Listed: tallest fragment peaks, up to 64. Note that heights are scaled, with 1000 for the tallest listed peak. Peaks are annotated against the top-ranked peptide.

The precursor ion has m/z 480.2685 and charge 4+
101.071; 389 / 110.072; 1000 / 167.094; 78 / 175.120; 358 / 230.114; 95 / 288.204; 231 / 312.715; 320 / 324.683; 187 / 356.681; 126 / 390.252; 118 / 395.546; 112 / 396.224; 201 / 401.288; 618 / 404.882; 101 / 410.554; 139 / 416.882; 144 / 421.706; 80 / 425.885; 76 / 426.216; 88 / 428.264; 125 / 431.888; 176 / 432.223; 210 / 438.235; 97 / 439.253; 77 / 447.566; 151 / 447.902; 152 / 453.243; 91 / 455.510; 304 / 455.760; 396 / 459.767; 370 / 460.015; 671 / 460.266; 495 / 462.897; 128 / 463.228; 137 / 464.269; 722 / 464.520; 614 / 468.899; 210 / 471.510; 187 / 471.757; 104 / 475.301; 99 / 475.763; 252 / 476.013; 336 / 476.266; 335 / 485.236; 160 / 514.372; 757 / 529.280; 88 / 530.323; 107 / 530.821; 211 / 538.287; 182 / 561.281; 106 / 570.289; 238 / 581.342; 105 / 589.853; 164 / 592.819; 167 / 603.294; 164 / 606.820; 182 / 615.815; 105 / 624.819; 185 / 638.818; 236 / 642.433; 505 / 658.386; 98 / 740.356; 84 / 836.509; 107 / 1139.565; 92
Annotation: 175.120 (y1 +R); 288.204 (y2 +L); 401.288 (y3 +L); 514.372 (y4 +L); 642.433 (y5 +Q); 390.252 (y6++ +H); 836.509 (y7 +G); 475.301 (y8++ +L); 589.853 (y10++ +TQ); 658.386 (y11++ +H); 439.253 (y11+++); 603.294 (b5); 740.356 (b6 +H); 485.236 (b8++ +TQ); 1139.565 (b10 +LG); 570.289 (b10++); 638.818 (b11++ +H); 426.216 (b11+++); 468.899 (b12+++ +Q); 530.821 (y9-NH3++); 581.342 (y10-NH3++); 561.281 (b10-H2O++); 464.269 (p-CH4SO++++); 475.763 (p-H2O++++); 476.013 (p-NH3++++); 230.114 (TQ internal); 101.071 (Imm-Q); 110.072 (Imm-H); 464.520 (p-CH4SO++++ M+1); 476.266 (p-NH3++++ M+1)
Call: GREIM[Oxidation]HTQLGHQLLLR
Est. probability: 99%
PTMs: oxidation on M5
Theoretical neutral mass: 1917.0367 Da
Mass error: +4.3 ppm
Bond coverage: 10 of 15
From protein: Translation initiation factor IF-3 (infC, A0A1M6F777)
Protein positions: 138-153
Order not fixed by the main ion series: G1-M5, T7-Q8

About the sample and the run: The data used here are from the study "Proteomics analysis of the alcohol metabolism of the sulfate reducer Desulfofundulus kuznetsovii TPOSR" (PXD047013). This one is from Desulfofundulus sp. TPOSR. Sample details: strain: TPOSR (DSM 110707); genome: GCF_011393055.1; material: cells; treatment: lactate (20 mM) as electron donor; time: mid-exponential phase. The enzyme used for digestion was trypsin. Note that the data were acquired on Orbitrap Exploris 480 with HCD fragmentation.